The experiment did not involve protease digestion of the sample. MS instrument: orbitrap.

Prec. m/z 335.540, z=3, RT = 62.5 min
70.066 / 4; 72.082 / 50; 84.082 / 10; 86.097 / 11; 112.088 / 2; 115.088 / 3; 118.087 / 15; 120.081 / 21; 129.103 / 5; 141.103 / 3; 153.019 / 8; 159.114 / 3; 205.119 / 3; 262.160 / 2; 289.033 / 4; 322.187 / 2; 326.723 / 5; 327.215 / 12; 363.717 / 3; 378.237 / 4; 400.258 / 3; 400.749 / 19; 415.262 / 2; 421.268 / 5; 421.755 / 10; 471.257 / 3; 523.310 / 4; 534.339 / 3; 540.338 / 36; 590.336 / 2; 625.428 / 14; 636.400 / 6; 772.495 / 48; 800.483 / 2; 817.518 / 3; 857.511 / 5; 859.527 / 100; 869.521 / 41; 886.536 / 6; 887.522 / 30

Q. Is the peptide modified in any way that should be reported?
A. No.

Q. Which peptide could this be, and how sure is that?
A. RLGGRLFSV
Reliability: very high, 99%

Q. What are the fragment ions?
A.
* 118.087 = y1
* 205.119 = y2
* 327.215 = b3
* 540.338 = b5
* 800.483 = b7
* 400.749 = b7^2
* 887.522 = b8
* 523.310 = b5-NH3
* 262.160 = b5-NH3^2
* 636.400 = b6-NH3
* 869.521 = b8-H2O
* 772.495 = a7
* 859.527 = a8
* 72.082 = Imm-V
* 86.097 = Imm-L/I
* 112.088 = Imm-R-NH3
* 120.081 = Imm-F

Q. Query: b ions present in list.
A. b3, b5, b7 and b8.

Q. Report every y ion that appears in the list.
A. y1 and y2.